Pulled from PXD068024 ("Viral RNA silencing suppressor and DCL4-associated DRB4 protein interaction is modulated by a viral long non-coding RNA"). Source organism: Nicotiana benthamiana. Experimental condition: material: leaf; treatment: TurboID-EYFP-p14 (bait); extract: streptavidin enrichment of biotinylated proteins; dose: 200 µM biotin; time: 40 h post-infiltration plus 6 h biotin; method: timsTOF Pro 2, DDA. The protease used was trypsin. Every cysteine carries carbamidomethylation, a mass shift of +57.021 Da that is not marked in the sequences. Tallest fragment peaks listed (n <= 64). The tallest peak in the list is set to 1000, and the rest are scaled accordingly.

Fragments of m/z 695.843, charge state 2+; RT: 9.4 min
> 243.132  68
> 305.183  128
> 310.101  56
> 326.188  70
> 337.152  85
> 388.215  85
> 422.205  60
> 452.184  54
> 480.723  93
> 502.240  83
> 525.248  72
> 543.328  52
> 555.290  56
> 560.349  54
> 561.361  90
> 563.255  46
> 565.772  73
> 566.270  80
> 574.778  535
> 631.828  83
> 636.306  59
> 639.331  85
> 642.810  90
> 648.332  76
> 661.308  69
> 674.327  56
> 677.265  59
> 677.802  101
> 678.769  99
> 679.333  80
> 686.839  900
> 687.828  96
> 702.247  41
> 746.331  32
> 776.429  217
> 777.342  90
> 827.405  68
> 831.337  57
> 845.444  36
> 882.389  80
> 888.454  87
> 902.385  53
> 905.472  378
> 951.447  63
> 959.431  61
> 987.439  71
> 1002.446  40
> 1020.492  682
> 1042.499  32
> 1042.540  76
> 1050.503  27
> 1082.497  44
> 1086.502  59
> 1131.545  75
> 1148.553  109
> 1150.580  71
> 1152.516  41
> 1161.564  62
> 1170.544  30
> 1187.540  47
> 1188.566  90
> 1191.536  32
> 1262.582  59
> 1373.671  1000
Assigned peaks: 305.18 y3, 560.35 y5, 776.43 y7, 905.47 y8, 1020.49 y9, 1148.55 y10, 574.78 y10 2+, 243.13 b2, 831.34 b7, 987.44 b8, 1086.50 b9, 1187.54 b10, 543.33 y5-NH3, 888.45 y8-NH3, 502.24 y9-NH3 2+, 1131.55 y10-NH3, 565.77 y10-H2O 2+, 566.27 y10-NH3 2+, 1170.54 b10-NH3, 686.84 parent-H2O 2+
Candidate sequences:
1) EIQDETDRVTGK	99%
Chemical formula: C56H95N17O24; Theoretical neutral mass: 1389.6736 Da; Backbone bonds with an ion: 8 of 11; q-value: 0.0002; Observed mass: 1389.671 Da